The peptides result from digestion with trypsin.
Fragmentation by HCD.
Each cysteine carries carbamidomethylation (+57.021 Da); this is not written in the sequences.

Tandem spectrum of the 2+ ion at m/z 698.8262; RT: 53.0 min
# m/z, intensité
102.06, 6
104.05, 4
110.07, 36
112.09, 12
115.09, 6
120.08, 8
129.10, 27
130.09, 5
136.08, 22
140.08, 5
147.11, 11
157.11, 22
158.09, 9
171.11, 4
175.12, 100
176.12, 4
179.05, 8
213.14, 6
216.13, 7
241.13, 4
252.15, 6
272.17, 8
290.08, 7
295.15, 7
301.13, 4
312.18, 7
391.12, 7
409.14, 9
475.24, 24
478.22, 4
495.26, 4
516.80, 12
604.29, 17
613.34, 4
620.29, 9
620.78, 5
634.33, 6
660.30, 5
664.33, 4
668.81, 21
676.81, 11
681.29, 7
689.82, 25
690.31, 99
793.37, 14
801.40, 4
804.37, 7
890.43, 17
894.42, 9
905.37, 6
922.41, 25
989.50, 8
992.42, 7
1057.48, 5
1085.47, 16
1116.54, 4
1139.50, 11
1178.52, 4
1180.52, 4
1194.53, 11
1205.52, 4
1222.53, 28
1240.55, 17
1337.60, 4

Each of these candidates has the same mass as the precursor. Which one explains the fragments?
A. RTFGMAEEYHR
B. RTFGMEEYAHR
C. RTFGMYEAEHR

A (RTFGMAEEYHR). The counts of b and y ions that match are 14 for A, 9 for B and 9 for C.

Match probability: 99%
Annotated peaks: 102.06 (immonium E), 104.05 (immonium M), 110.07 (immonium H), 112.09 (immonium R-NH3), 120.08 (immonium F), 136.08 (immonium Y), 157.11 (y(1)-H2O), 158.09 (y(1)-NH3), 175.12 (y(1)), 176.12 (y(1) M+1), 241.13 (b(2)-NH3), 295.15 (y(2)-NH3), 301.13 (internal-YH), 312.18 (y(2)), 475.24 (y(3)), 604.29 (y(4)), 620.78 (y(10)++), 664.33 (b(6)), 689.82 (prec-H2O++), 690.31 (prec-NH3++), 793.37 (b(7)), 804.37 (y(6)), 894.42 (a(8)), 922.41 (b(8)), 992.42 (y(8)), 1057.48 (a(9)), 1085.47 (b(9)), 1139.50 (y(9)), 1194.53 (a(10)), 1222.53 (b(10)), 1240.55 (y(10))